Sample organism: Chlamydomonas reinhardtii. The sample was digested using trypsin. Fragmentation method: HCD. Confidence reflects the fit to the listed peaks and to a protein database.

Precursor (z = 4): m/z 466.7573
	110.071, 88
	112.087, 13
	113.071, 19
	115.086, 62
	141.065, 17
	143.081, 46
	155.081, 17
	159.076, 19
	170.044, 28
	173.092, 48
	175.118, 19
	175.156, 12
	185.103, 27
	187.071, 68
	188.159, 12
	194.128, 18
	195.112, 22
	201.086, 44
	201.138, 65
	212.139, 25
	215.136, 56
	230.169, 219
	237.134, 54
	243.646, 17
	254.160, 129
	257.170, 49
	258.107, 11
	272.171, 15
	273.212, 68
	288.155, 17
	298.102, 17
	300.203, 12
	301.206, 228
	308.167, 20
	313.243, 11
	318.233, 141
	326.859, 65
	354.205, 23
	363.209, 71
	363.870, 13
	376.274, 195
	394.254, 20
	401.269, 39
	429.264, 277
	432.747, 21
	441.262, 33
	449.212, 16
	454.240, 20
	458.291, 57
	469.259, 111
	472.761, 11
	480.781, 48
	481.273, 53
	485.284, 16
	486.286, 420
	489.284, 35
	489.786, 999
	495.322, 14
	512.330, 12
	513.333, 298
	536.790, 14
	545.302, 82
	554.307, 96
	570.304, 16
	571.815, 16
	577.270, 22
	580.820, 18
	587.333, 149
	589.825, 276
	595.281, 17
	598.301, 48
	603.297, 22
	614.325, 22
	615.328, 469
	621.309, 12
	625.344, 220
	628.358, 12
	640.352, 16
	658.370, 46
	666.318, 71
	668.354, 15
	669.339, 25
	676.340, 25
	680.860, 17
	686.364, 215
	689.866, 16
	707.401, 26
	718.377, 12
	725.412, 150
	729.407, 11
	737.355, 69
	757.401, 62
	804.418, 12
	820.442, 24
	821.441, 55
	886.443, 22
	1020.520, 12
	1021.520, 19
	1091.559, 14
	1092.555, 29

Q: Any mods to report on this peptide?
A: Yes. Modification entry: a TMT 6/10/11-plex tag on the N-terminus and a TMT 6/10/11-plex tag on K13.

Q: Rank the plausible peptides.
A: (+229.16)-AQGEAAEPRPDHK(+229.16), near certain

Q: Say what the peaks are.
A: 110.071 = H immonium; 112.087 = R-17 immonium; 115.086 = AA-28 internal; 143.081 = AA internal; 159.076 = GE-28 internal; 173.092 = EA-28 internal; 187.071 = GE internal; 201.086 = EA internal; 230.169 = intact tag; 254.160 = PR internal; 257.170 = y2^2; 258.107 = GEA internal; 273.212 = a1; 301.206 = b1; 326.859 = y6^3; 354.205 = y4-18^2; 363.209 = y4^2; 376.274 = y1; 401.269 = a2; 429.264 = b2; 432.747 = y5-17^2; 441.262 = y5^2; 454.240 = AEPR internal; 458.291 = a3; 469.259 = b3-17; 480.781 = y6-18^2; 481.273 = y6-17^2; 486.286 = b3; 489.786 = y6^2; 495.322 = y2-18; 513.333 = y2; 545.302 = y7-18^2; 554.307 = y7^2; 570.304 = b9^2; 580.820 = y8-18^2; 587.333 = a4; 589.825 = y8^2; 598.301 = b4-17; 603.297 = PRPDH internal; 615.328 = b4; 625.344 = y9^2; 628.358 = y3; 658.370 = a5; 668.354 = b5-18; 669.339 = b5-17; 676.340 = b11^2; 680.860 = y10-18^2; 686.364 = b5; 689.866 = y10^2; 707.401 = y4-18; 718.377 = y11^2; 725.412 = y4; 729.407 = a6; 757.401 = b6; 886.443 = b7

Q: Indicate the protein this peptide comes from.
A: Flagellar associated protein (CHLRE_03g199500v5, A0A2K3DZI2), residues 338 to 350.

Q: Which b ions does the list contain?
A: b1, b2, b3, b4, b5, b6, b7, b9 and b11.

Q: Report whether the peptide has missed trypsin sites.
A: No missed sites.